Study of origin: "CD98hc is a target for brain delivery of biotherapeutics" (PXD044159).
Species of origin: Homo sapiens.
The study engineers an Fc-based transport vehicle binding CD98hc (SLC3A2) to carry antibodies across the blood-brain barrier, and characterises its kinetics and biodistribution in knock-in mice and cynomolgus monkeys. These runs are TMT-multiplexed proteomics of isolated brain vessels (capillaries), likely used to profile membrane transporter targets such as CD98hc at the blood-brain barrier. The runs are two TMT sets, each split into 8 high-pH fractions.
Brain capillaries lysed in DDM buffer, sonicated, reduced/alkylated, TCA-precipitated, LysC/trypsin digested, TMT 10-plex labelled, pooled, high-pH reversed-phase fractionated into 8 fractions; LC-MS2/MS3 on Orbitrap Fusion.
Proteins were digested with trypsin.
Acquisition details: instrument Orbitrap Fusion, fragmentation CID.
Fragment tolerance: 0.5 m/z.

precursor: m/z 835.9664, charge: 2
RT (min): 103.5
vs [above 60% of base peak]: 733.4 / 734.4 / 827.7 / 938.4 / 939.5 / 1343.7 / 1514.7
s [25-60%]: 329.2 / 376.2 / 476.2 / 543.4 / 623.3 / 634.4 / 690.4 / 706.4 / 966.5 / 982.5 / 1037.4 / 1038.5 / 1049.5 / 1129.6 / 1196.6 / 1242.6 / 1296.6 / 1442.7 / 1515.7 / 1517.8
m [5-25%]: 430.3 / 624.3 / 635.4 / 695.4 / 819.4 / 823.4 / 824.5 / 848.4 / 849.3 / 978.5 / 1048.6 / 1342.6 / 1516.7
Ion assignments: y1 at 376.2; y4 at 634.4; y5 at 733.4; y6 at 848.4; y8 at 1048.6; y10 at 1342.6; b1 at 329.2; b2 at 476.2; b3 at 623.3; b5 at 823.4; b6 at 938.4; b7 at 1037.4; y4 M+1 at 635.4
Sequence: [TMT6plex]-VFFAEDVGSNK[TMT6plex]
Reliability: 90%
Other candidates: none
Mods: a TMT 6/10/11-plex tag on the N-terminus and a TMT 6/10/11-plex tag on K11
Elemental formula: C71[13C]8H121N15[15N]2O22
Monoisotopic mass: 1669.9081 Da
Mass error: +6.1 ppm
Bonds covered: 7 of 10
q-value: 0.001
Protein: Amyloid-beta precursor protein (APP, P05067)
Protein's organism: Homo sapiens
Observed mass: 1669.918 Da
Residues whose order the peaks leave open: A4-E5, G8-N10